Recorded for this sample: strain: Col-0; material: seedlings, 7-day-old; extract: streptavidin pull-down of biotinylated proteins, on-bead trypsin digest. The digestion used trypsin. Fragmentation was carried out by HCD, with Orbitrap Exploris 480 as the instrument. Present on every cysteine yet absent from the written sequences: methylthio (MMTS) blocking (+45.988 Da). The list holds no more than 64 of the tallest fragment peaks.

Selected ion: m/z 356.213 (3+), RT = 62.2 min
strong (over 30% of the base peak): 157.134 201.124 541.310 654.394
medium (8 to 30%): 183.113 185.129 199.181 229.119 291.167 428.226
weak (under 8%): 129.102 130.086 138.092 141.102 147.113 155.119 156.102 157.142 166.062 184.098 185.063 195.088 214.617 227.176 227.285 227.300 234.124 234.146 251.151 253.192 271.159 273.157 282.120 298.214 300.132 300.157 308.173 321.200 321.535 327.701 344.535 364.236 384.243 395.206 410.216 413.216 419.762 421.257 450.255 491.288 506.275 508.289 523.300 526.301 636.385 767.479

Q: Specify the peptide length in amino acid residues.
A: The peptide is 10 residues long.

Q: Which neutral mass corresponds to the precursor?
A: Taking the proton mass 1.00728 off the m/z and then multiplying by 3 gives 1065.617 Da.

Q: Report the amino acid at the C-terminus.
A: That is lysine (K).

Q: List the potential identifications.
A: DLALIIHGSK
Estimated probability: 99%
Alternatives: none

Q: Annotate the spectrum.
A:
  147.11 y(1)
  234.15 y(2)
  291.17 y(3)
  428.23 y(4)
  214.62 y(4)^2
  541.31 y(5)
  271.16 y(5)^2
  654.39 y(6)
  327.70 y(6)^2
  767.48 y(7)
  384.24 y(7)^2
  419.76 y(8)^2
  229.12 b(2)
  300.16 b(3)
  129.10 y(1)-H2O
  130.09 y(1)-NH3
  273.16 y(3)-H2O
  410.22 y(4)-H2O
  523.30 y(5)-H2O
  636.39 y(6)-H2O
  201.12 a(2)
  157.13 internal LA-CO
  185.13 internal LA
  195.09 internal HG
  199.18 internal LI-CO
  227.18 internal LI
  251.15 internal IH
  282.12 internal HGS
  298.21 internal LAL
  308.17 internal IHG
  364.24 internal IIH
  395.21 internal IHGS
  421.26 internal IIHG

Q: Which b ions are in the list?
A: b2 and b3.

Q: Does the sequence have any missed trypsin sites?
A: No missed sites.